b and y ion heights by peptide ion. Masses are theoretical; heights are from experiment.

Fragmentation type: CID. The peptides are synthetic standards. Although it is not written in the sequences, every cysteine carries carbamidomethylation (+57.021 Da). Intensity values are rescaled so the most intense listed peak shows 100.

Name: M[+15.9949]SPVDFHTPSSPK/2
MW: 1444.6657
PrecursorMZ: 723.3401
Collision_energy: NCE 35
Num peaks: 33
235.075 3 b2
244.166 5 y2
331.198 2 y3
332.127 1 b3
377.198 1 y7^2+
415.679 1 b7^2+
418.230 1 y4
431.196 4 b4
450.732 1 y8^2+
466.203 1 b8^2+
508.246 3 y9^2+
515.282 31 y5
546.223 7 b5
557.780 1 y10^2+
558.245 2 b10^2+
601.761 1 b11^2+
606.306 100 y11^2+
616.330 20 y6
649.822 5 y12^2+
650.287 5 b12^2+
693.291 5 b6
753.389 16 y7
830.350 12 b7
900.457 24 y8
931.398 19 b8
1015.484 19 y9
1028.451 1 b9
1114.553 4 y10
1115.483 3 b10
1202.515 7 b11
1211.605 21 y11
1298.638 2 y12
1299.567 1 b12

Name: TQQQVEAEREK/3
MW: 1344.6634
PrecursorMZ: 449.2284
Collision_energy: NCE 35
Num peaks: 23
147.113 4 y1
230.114 11 b2
276.155 2 y2
281.153 1 y4^2+
316.672 3 y5^2+
358.172 3 b3
381.193 5 y6^2+
430.727 36 y7^2+
486.231 4 b4
494.757 14 y8^2+
558.786 100 y9^2+
561.299 3 y4
585.299 6 b5
600.286 12 b10^2+
622.815 17 y10^2+
632.336 2 y5
714.342 1 b6
761.379 2 y6
785.379 1 b7
860.447 1 y7
914.421 1 b8
988.506 1 y8
1070.522 1 b9

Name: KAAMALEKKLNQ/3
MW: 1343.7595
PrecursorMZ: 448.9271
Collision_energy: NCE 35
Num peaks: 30
136.092 1 b3^2+
147.076 7 y1
200.139 1 b2
237.131 1 b5^2+
261.119 2 y2
271.176 1 b3
293.673 1 b6^2+
315.700 8 y5^2+
358.194 1 b7^2+
374.203 1 y3
380.222 2 y6^2+
402.217 2 b4
422.241 3 b8^2+
472.282 2 y8^2+
473.254 8 b5
486.289 2 b9^2+
502.298 5 y4
537.802 5 y9^2+
542.831 4 b10^2+
573.321 28 y10^2+
586.338 4 b6
599.852 18 b11^2+
608.840 100 y11^2+
630.393 6 y5
715.381 3 b7
759.436 4 y6
843.476 1 b8
872.520 1 y7
943.557 1 y8
971.571 1 b9

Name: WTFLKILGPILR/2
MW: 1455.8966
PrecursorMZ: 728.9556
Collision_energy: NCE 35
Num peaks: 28
288.134 7 b2
288.203 7 y2
391.268 1 y7^2+
395.237 1 b6^2+
401.287 4 y3
435.203 12 b3
455.316 6 y8^2+
480.289 1 b8^2+
498.340 26 y4
511.858 5 y9^2+
548.287 18 b4
555.361 100 y5
585.358 33 b10^2+
585.392 33 y10^2+
635.916 15 y11^2+
668.445 83 y6
676.382 14 b5
781.529 88 y7
789.466 32 b6
902.550 48 b7
909.624 46 y8
959.571 16 b8
1022.708 19 y9
1056.624 3 b9
1169.708 15 b10
1169.777 15 y10
1270.825 1 y11
1282.792 14 b11

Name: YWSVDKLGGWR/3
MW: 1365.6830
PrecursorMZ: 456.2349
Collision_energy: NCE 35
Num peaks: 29
175.119 1 y1
181.103 1 y2^2+
209.614 1 y3^2+
238.124 1 y4^2+
294.666 1 y5^2+
350.150 21 b2
358.714 1 y6^2+
361.198 1 y2
416.227 2 y7^2+
418.220 2 y3
437.182 2 b3
446.732 1 b7^2+
465.761 3 y8^2+
475.241 4 y4
475.243 4 b8^2+
503.753 1 b9^2+
509.277 100 y9^2+
536.250 1 b4
588.325 1 y5
602.317 9 y10^2+
651.277 1 b5
716.420 1 y6
779.372 1 b6
831.447 1 y7
892.456 1 b7
930.516 1 y8
949.478 1 b8
1006.499 1 b9
1017.548 1 y9

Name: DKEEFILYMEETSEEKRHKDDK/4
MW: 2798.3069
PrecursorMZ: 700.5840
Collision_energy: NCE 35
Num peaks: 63
214.778 1 y5^3+
244.129 8 b2
253.134 2 y4^2+
262.140 15 y2
266.812 3 y6^3+
325.145 2 b5^2+
373.172 6 b3
377.167 4 y3
399.714 4 y6^2+
424.549 7 y10^3+
438.229 5 b7^2+
458.232 4 y11^3+
463.762 12 y7^2+
501.246 5 y12^3+
502.214 8 b4
505.262 7 y4
528.283 7 y8^2+
544.260 6 y13^3+
585.281 10 b9^2+
587.941 21 y14^3+
636.321 51 y10^2+
642.295 34 y15^3+
642.321 34 y5
649.283 26 b5
686.844 42 y11^2+
714.324 5 b11^2+
717.684 6 y17^3+
751.366 48 y12^2+
762.367 43 b6
765.691 11 b18^3+
766.707 12 y18^3+
798.422 17 y6
808.363 19 b13^2+
808.390 19 b19^3+
809.721 18 y19^3+
815.887 56 y13^2+
846.732 79 b20^3+
852.736 37 y20^3+
872.885 35 b14^2+
875.451 45 b7
881.407 100 y14^2+
885.074 52 b21^3+
895.434 6 y21^3+
926.517 7 y7
937.406 12 b15^2+
962.939 82 y15^2+
1001.453 7 b16^2+
1019.481 28 y16^2+
1038.514 23 b8
1055.559 2 y8
1076.023 1 y17^2+
1079.504 1 b17^2+
1148.034 4 b18^2+
1149.557 5 y18^2+
1169.555 2 b9
1184.602 1 y9
1269.594 1 b20^2+
1271.634 2 y10
1298.597 1 b10
1501.724 1 y12
1528.688 1 b12
1615.720 1 b13
1744.762 1 b14